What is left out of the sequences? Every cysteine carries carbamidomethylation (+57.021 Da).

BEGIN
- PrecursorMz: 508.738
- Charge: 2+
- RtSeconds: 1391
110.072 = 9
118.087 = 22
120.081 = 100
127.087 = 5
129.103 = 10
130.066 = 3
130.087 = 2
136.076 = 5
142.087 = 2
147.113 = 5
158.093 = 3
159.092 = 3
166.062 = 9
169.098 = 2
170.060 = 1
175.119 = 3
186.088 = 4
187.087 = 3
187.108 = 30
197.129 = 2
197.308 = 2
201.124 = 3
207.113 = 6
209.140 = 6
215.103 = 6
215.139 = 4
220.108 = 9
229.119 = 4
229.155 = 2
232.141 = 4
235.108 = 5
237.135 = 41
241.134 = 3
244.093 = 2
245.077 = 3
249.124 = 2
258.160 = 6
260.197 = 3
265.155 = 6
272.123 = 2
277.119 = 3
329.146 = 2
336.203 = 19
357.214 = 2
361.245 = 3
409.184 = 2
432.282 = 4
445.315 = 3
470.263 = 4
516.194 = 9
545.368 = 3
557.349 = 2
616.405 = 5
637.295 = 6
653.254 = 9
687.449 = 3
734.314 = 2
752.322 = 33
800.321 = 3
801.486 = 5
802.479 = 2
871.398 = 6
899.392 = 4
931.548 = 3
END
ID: VHVGDEDFV
How sure: secure, 98%
PTMs: none | Theoretical neutral mass: 1015.4611 Da | Explained intensity: 54% | Cleavages seen: 5 of 8 | Protein match: Cystatin-B (CSTB, P04080) | Position in protein: 57-65 | Species: Homo sapiens | Neutral mass: 1015.461 Da
Interpreted peaks: y1 at 118.087, y2 at 265.155, b2 at 237.135, b3 at 336.203, b6 at 637.295, b7 at 752.322, b8 at 899.392, b7-H2O at 734.314, a2 at 209.140, a8 at 871.398, internal DE at 245.077, internal VGD at 272.123, internal HVGD at 409.184, immonium H at 110.072, immonium F at 120.081

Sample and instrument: The sample derives from Homo sapiens. Sample details: material: sputum. Proteolysis: trypsin. These spectra were measured on Q Exactive HF.